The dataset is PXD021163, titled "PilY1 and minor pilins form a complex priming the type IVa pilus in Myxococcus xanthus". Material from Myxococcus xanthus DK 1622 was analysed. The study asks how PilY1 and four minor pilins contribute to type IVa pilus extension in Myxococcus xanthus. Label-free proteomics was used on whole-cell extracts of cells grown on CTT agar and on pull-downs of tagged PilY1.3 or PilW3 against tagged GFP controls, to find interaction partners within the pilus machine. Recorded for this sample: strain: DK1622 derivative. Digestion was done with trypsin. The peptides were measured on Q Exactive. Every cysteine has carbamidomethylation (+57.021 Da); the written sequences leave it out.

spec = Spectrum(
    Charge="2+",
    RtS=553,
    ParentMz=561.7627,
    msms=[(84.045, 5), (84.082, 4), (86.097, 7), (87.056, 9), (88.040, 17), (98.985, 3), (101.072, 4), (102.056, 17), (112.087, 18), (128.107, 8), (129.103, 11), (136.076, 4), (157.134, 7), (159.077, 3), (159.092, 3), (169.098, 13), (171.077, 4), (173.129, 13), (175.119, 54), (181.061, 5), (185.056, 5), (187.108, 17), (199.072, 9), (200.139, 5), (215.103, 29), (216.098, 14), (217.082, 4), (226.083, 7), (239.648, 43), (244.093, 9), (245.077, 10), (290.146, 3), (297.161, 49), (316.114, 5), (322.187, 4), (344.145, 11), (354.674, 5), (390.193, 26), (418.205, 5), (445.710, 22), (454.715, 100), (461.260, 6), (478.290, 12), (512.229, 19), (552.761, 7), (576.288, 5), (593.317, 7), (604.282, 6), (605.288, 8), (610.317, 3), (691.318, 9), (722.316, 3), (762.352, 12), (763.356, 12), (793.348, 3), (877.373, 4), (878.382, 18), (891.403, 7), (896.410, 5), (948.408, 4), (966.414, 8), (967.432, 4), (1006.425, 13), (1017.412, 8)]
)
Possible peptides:
- VDEADDFRR, 0.99
Elemental formula: C46H71N15O18
Error: +0.6 ppm
Bond coverage: 7 of 8
From protein: Outer membrane protein beta-barrel domain-containing protein (MXAN_4686, Q1D3C1)
Residues: 73-81
Species: Myxococcus xanthus
Precursor neutral mass: 1121.511 Da
Order not shown by the fragments: F7-R8
Peak assignments:
84.045 → immonium E-H2O
88.040 → immonium D
102.056 → immonium E
112.087 → immonium R-NH3
175.119 → y1
187.108 → a2
215.103 → b2
217.082 → DE-CO internal
245.077 → DE internal
297.161 → y4²⁺
316.114 → DEA internal
344.145 → b3
354.674 → y5²⁺
390.193 → y6²⁺
445.710 → y7-H2O²⁺
454.715 → y7²⁺
461.260 → y3-NH3
478.290 → y3
512.229 → y8²⁺
552.761 → precursor-H2O²⁺
576.288 → y4-NH3
593.317 → y4
691.318 → y5-NH3
762.352 → y6-NH3
891.403 → y7-NH3
948.408 → b8
1006.425 → y8-NH3